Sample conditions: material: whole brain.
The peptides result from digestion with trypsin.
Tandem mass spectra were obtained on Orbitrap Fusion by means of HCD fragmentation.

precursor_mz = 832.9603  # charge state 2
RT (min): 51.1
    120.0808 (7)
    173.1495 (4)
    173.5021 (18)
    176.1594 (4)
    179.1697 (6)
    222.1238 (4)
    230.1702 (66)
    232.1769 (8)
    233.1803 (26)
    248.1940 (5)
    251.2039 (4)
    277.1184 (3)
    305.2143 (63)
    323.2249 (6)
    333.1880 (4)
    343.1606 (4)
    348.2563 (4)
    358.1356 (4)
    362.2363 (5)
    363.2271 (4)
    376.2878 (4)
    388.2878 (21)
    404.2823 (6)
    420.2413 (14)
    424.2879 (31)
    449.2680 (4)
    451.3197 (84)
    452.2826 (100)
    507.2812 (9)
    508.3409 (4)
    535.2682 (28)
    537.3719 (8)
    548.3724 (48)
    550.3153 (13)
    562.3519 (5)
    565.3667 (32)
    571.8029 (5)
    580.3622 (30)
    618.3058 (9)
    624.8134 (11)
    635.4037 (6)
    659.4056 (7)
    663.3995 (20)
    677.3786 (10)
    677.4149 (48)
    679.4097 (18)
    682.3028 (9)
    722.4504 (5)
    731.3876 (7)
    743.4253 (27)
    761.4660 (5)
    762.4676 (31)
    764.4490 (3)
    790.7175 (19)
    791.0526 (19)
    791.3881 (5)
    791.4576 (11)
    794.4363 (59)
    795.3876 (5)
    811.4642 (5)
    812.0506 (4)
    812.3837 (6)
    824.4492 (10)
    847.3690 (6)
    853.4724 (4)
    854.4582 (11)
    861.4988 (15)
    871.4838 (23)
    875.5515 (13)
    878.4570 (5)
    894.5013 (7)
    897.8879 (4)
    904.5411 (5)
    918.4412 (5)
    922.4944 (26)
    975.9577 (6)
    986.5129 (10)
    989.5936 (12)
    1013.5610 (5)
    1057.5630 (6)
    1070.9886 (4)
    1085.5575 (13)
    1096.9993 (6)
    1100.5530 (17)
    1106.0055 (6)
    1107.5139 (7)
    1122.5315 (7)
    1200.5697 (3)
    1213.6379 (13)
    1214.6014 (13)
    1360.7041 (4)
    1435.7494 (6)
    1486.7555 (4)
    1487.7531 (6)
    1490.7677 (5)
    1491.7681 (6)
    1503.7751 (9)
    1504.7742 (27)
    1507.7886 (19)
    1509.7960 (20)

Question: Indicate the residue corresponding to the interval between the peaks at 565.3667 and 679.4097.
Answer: Gap 114.0430: asparagine (N), residue mass 114.0429.

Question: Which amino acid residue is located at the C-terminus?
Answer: Residue: lysine (K).

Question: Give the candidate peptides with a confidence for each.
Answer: [TMTpro]-FINDQYEK[TMTpro] [0.99]

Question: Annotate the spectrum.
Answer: imm F at 120.0808 | intact tag at 305.2143 | IND internal at 343.1606 | NDQ internal at 358.1356 | a1 at 424.2879 | y1 at 451.3197 | b1 at 452.2826 | a2 at 537.3719 | y2-H2O at 562.3519 | b2 at 565.3667 | y2 at 580.3622 | b3 at 679.4097 | y3 at 743.4253 | b4 at 794.4363 | prec-NH3++ at 824.4492 | y4-H2O at 853.4724 | y4-NH3 at 854.4582 | y4 at 871.4838 | a5 at 894.5013 | b5 at 922.4944 | y5 at 986.5129 | a6 at 1057.5630 | b6 at 1085.5575 | y6 at 1100.5530 | y7 at 1213.6379 | b7 at 1214.6014

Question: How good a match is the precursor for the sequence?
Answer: Calculated m/z 832.9606 implies an error of -0.4 ppm.

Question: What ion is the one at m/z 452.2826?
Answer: Peak at m/z 452.2826, assigned b1: the first residue (F), charge 1+.

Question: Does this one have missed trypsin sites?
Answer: None present.